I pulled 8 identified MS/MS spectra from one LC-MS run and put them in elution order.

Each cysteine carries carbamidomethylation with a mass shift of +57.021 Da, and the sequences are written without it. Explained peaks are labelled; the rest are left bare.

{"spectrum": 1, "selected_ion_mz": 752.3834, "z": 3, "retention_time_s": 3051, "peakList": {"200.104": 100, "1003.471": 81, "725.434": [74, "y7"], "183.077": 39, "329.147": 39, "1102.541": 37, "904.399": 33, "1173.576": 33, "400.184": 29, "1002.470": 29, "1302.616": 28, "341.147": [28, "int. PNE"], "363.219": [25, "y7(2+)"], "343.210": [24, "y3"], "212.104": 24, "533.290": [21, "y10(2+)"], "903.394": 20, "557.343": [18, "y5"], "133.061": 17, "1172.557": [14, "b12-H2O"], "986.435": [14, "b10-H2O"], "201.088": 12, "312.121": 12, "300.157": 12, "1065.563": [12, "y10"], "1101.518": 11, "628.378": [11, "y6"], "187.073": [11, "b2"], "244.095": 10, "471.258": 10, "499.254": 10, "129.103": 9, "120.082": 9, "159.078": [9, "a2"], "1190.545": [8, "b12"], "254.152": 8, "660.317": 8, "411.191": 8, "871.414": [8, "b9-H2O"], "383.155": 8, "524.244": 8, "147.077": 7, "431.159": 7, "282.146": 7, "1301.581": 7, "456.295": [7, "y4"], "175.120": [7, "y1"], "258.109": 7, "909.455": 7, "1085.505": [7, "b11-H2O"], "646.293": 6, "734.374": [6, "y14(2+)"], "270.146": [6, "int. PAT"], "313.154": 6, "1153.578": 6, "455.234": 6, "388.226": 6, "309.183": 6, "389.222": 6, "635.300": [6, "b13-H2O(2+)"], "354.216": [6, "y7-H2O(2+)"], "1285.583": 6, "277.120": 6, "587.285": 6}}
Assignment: DASGTVEKTDVSPNEPATIPAR
Conf.: fairly high, 90%
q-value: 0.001; Order not shown by the fragments: D1-A2, S3-K8, T9-S12, P13-E15, P20-A21

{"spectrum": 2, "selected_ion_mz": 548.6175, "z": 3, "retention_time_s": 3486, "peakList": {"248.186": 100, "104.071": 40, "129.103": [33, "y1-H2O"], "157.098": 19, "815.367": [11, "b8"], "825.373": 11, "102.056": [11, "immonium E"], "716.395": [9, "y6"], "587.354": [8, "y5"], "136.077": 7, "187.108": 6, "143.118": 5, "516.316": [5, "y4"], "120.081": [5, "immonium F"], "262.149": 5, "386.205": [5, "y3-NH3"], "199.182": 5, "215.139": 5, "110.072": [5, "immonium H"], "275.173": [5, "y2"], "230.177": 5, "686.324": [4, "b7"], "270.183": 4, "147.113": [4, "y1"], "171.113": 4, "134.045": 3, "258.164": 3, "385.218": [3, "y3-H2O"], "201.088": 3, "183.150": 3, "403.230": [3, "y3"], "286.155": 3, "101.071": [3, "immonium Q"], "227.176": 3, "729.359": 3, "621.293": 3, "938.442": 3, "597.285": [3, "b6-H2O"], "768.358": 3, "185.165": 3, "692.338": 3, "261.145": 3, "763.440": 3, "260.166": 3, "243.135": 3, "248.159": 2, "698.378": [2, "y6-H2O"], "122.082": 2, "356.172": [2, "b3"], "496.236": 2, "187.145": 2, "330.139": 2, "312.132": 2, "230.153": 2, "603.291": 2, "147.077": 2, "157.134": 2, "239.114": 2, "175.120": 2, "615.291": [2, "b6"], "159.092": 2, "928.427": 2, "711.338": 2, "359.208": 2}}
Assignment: AFHSTAAEIEALQQK
Conf.: high, 99%
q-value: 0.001; Order not shown by the fragments: A1-H3, S4-A6

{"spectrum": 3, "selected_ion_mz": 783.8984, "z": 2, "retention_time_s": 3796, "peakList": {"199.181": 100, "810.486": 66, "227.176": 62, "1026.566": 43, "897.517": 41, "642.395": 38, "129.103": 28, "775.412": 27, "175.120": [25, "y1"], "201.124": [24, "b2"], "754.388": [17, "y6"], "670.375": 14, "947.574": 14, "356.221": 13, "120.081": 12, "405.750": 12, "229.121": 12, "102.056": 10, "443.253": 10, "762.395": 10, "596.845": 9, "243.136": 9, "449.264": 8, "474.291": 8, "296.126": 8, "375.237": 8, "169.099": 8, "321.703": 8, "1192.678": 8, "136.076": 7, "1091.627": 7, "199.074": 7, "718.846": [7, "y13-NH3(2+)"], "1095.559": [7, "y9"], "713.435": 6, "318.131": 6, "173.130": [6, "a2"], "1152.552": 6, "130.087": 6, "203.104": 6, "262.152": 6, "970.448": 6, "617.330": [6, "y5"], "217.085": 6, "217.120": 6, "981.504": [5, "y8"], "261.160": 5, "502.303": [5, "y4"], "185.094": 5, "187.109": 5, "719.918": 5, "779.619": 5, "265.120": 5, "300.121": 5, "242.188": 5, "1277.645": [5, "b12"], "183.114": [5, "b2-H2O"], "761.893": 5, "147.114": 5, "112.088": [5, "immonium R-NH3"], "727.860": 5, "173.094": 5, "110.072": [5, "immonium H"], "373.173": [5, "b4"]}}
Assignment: LSGDVNNLHDLVDR
Conf.: fairly high, 90%
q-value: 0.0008; Order not shown by the fragments: L1-S2, G3-D4, N7-L8, L11-V12

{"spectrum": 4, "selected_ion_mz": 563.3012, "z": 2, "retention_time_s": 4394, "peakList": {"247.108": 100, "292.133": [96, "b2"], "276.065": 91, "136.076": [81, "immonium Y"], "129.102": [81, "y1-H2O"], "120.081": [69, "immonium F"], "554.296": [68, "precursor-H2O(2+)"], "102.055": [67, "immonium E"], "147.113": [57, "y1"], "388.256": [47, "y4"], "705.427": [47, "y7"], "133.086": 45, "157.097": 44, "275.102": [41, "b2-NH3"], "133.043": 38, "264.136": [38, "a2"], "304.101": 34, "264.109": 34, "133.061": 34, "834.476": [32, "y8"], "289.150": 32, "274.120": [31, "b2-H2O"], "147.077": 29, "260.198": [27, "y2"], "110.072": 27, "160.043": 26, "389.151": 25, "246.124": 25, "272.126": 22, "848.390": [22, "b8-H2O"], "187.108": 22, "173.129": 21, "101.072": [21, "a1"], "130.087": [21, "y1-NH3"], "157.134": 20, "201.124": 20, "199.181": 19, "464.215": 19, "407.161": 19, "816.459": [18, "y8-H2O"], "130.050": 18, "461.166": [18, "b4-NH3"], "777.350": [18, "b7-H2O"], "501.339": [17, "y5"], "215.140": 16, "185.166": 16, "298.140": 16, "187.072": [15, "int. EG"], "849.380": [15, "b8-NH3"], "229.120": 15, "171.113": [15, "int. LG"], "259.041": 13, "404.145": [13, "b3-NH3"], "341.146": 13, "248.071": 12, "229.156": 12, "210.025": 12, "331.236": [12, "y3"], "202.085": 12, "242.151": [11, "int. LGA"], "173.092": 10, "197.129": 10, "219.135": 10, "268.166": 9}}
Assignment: QYEGFLGAIK
Conf.: high, 99%
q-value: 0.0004; Protein: Mediator complex subunit 15 KIX domain-containing protein (AXG93_1976s1060, A0A176VEU0); Order not shown by the fragments: Q1-Y2, G4-F5

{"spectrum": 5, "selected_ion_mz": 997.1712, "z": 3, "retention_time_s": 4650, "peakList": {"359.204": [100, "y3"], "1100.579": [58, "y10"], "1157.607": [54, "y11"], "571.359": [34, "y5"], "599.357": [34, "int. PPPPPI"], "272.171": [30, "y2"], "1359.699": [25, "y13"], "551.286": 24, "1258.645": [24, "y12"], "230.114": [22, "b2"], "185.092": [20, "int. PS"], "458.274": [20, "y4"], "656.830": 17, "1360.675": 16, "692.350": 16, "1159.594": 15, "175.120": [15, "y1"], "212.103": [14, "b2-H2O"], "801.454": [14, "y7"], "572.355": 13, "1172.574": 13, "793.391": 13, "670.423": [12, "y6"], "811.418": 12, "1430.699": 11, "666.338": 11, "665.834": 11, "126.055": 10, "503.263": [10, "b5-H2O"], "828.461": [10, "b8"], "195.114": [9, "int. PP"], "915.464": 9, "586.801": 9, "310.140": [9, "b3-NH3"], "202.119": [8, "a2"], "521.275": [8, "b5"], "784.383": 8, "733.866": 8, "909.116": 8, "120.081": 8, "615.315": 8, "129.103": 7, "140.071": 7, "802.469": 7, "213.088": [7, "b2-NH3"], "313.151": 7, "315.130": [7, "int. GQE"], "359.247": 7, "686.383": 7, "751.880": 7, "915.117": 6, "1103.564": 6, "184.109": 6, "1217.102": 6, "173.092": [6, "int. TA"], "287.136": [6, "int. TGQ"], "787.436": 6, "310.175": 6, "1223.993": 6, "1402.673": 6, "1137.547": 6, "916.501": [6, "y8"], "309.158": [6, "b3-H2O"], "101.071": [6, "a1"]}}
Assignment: QTPPPPPISTGQEAGTATTGPSDMVIVSPR
Conf.: high, 99%
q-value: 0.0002; Order not shown by the fragments: Q1-T2, P6-I8, S9-A17, P21-S22

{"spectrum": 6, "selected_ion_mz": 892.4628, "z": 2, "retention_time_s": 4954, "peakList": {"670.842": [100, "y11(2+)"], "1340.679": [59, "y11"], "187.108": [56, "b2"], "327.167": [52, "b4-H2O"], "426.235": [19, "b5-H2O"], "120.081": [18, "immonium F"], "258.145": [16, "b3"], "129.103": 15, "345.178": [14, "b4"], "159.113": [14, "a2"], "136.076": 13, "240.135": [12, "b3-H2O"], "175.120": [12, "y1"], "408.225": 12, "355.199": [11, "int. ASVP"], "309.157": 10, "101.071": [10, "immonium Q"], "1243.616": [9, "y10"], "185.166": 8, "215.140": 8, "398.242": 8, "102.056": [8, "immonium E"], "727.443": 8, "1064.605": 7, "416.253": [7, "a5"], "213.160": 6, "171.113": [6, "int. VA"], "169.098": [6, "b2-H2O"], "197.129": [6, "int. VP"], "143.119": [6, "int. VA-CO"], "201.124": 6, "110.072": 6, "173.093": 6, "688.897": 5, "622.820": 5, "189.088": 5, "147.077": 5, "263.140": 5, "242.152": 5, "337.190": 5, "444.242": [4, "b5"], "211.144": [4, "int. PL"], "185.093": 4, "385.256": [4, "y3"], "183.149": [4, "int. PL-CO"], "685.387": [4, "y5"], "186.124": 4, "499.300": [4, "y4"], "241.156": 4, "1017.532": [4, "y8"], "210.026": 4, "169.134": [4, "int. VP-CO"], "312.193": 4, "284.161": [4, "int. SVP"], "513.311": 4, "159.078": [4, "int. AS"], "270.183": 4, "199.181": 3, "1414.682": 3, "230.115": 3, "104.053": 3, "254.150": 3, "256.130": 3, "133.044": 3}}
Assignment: SVASVPPEQGFWNPLR
Conf.: high, 99%
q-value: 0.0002; Protein: Elongation factor G, mitochondrial (Mp_1g01140, A0AAF6AK77); Order not shown by the fragments: S1-V2, P7-E8, Q9-F11, P14-L15

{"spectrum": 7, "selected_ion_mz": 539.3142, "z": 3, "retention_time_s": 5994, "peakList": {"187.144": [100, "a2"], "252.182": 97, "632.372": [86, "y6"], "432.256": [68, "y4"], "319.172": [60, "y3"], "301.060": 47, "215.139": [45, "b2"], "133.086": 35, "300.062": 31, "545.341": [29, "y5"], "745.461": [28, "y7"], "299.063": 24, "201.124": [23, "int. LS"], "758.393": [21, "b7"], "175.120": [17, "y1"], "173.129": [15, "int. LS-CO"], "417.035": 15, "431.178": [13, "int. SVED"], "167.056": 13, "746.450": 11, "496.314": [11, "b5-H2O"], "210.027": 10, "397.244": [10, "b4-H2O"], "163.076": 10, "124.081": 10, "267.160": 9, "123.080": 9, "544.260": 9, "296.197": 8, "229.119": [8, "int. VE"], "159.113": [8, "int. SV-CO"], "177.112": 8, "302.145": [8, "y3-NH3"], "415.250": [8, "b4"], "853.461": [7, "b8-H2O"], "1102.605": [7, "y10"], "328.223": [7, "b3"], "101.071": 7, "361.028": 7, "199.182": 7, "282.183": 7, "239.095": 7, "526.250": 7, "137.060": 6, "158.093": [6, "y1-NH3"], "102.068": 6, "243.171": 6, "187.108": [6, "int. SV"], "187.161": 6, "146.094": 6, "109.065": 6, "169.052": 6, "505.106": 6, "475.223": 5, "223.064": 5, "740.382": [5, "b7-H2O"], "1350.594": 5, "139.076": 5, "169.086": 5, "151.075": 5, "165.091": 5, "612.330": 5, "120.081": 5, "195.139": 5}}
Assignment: TILSVEDILSLIGSR
Conf.: high, 99%
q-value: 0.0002; Protein: glycerate dehydrogenase (AXG93_3384s1960, A0A176WGK2); Order not shown by the fragments: T1-I2, E6-D7, G13-S14

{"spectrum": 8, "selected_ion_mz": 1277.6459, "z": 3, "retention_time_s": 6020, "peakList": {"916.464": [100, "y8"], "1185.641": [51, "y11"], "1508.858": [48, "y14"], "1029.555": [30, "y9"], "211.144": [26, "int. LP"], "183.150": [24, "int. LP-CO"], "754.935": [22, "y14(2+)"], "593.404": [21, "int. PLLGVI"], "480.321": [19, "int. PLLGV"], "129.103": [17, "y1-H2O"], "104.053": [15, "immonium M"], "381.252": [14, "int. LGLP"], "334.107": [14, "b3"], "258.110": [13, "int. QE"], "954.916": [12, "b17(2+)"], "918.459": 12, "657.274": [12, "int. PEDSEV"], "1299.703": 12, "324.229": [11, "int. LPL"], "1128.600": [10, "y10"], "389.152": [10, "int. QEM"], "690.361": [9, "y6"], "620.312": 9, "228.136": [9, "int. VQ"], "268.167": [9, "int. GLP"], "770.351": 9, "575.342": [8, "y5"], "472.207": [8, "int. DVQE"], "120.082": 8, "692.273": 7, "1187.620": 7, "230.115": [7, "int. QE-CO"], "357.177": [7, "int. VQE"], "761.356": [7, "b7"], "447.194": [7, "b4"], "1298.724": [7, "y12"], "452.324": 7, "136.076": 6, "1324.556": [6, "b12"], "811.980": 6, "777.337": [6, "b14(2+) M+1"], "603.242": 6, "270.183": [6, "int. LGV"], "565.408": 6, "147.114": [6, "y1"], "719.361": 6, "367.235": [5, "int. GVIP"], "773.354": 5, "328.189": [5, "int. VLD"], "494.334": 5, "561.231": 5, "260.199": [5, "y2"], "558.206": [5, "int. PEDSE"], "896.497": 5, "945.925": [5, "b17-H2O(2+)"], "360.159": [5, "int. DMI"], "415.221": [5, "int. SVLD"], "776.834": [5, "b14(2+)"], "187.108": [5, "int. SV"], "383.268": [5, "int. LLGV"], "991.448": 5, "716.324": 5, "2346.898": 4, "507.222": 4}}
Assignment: SDMIKGEDMMSVLDVQEMLGLPLLGVIPEDSEVIK
Conf.: fairly high, 90%
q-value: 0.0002; Protein: CobQ/CobB/MinD/ParA nucleotide binding domain-containing protein (AXG93_4363s1030, A0A176W2N6); Order not shown by the fragments: S1-M3, K5-E7, D8-V12, L13-D14, V15-E17, M18-L21, P22-L23, P28-E29, S31-V33

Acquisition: Derived from Marchantia polymorpha. Streptavidin or Myc-Trap pulldown, on-bead trypsin digestion, stage-tip desalting; nanoLC C18 (EASY-nLC) coupled to Q Exactive (Plus), DDA Top10/Top15 HCD. Digestion: trypsin. The mass spectrometer used was Q Exactive, with HCD as the fragmentation method.